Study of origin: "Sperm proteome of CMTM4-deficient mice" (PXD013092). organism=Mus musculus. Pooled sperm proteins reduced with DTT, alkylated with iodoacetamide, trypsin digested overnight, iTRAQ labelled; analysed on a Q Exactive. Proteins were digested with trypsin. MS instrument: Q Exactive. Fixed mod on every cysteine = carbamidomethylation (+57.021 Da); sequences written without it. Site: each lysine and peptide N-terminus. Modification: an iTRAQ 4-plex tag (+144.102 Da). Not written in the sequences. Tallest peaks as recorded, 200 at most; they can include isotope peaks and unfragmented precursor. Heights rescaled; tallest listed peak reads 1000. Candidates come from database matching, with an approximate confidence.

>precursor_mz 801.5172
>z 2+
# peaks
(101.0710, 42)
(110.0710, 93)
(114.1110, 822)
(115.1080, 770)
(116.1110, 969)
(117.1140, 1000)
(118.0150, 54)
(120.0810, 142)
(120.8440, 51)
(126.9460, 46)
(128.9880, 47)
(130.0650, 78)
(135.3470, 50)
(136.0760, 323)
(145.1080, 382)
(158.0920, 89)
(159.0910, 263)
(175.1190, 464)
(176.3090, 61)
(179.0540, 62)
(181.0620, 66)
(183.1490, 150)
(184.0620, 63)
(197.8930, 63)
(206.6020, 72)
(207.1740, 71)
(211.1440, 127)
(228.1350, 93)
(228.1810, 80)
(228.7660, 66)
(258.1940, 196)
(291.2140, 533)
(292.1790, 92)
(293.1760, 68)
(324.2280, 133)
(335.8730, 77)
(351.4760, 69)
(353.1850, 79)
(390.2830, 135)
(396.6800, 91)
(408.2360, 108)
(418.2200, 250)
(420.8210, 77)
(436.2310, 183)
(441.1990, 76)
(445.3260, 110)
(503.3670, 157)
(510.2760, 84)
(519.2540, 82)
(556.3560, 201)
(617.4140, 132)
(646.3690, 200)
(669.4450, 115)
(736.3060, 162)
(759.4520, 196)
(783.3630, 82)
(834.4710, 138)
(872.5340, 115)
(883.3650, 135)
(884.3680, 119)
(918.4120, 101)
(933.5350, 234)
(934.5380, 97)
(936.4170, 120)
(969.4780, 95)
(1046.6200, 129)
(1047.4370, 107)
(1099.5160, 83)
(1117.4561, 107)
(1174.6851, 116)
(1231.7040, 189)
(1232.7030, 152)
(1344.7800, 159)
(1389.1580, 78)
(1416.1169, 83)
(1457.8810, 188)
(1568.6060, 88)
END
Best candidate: FGSPIIILNLVK
Est. probability: 0.99
Alternative assignments: none close
Monoisotopic mass: 1601.0160 Da | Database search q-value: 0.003 | Source protein: Polyphosphoinositide phosphatase (Fig4, Q91WF7) | Position in protein: 368-379 | Taxon: Mus musculus | Order taken from the database: G2-S3, P4-I5
Fragment annotation: 291.21 y1 | 390.28 y2 | 503.37 y3 | 617.41 y4 | 292.18 b1 | 436.23 b3 | 646.37 b5 | 759.45 b6 | 872.53 b7 | 418.22 b3-H2O | 408.24 a3 | 324.23 internal PII | 120.08 Imm-F | 145.11 whole tag | 114.11 reporter | 115.11 reporter | 116.11 reporter | 117.11 reporter